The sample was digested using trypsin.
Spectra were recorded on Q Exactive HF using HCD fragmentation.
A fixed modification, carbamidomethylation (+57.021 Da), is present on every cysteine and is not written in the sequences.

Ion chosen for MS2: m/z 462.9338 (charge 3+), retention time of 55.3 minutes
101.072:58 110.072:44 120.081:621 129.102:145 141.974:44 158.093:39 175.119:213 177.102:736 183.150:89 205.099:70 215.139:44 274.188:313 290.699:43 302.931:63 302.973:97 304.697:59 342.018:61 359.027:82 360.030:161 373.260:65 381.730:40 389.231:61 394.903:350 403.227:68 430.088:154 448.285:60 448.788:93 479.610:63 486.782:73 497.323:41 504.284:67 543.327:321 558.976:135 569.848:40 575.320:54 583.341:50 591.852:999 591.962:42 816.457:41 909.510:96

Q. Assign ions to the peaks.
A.
  591.852 y10++
  177.102 a2
  120.081 F immonium
  394.903 y10+++
  543.327 y9++
  274.188 y2
  175.119 y1
  486.782 y8++
  205.099 b2
  403.227 y3
  504.284 y4
  101.072 Q immonium
  575.320 y5
  583.341 y10-NH3++
  816.457 y7
  158.093 y1-NH3

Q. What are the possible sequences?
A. GFPLRLQATEVR, 0.99